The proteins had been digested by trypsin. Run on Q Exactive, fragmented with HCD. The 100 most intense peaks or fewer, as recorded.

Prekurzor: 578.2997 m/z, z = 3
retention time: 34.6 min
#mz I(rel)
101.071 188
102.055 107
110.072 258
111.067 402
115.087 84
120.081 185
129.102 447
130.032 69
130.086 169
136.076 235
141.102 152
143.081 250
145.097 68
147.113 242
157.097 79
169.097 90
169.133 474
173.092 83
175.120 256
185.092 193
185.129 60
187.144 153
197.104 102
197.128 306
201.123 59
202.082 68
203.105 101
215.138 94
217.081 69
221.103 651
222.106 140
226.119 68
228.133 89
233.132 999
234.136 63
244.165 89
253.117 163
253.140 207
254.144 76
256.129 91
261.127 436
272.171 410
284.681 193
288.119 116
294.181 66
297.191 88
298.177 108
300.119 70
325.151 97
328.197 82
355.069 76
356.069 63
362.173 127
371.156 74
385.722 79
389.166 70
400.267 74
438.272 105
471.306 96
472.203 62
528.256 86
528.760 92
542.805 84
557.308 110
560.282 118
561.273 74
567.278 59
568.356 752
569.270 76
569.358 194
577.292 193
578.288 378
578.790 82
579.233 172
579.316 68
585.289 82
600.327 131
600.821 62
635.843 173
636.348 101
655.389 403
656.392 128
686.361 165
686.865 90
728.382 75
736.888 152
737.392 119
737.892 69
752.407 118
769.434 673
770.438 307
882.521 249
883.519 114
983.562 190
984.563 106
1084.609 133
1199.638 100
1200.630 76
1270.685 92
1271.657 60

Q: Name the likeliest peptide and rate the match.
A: M[Oxidation]LTTADTTLNSPAKPR
Probability correct: 0.99

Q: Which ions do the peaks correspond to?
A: 141.102 -> internal-PA-CO, 145.097 -> internal-TA-CO, 157.097 -> internal-SP-CO, 169.097 -> internal-PA, 173.092 -> internal-TA, 175.120 -> y1, 185.092 -> internal-SP, 187.144 -> internal-LT-CO, 197.128 -> b2-CH4SO, 202.082 -> internal-NS, 203.105 -> internal-TT, 215.138 -> internal-LT, 217.081 -> internal-DT, 228.133 -> internal-LN, 233.132 -> a2, 234.136 -> a2 M+1, 256.129 -> internal-SPA, 261.127 -> b2, 272.171 -> y2, 284.681 -> y5(2+), 288.119 -> internal-TAD, 297.191 -> internal-PAK, 298.177 -> b3-CH4SO, 328.197 -> y6(2+), 362.173 -> b3, 389.166 -> internal-TTAD, 400.267 -> y3, 471.306 -> y4, 542.805 -> y10(2+), 568.356 -> y5, 569.358 -> y5 M+1, 585.289 -> b6-CH4SO, 600.327 -> y11(2+), 635.843 -> y12(2+), 636.348 -> y12(2+) M+1, 655.389 -> y6, 656.392 -> y6 M+1, 686.361 -> y13(2+), 686.865 -> y13(2+) M+1, 728.382 -> y14-NH3(2+), 736.888 -> y14(2+), 737.392 -> y14(2+) M+1, 737.892 -> y14(2+) M+2, 752.407 -> y7-NH3, 769.434 -> y7, 770.438 -> y7 M+1, 882.521 -> y8, 883.519 -> y8 M+1, 983.562 -> y9, 984.563 -> y9 M+1, 1084.609 -> y10, 1199.638 -> y11, 1270.685 -> y12

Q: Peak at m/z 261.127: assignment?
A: m/z 261.127 is b2: the first 2 residues (ML), charge 1+.

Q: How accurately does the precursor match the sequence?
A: Theoretical m/z 578.3015; mass error -3.0 ppm.

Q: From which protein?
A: MAP/microtubule affinity-regulating kinase 3 (par-1, A1ZBL9), residues 698 to 713.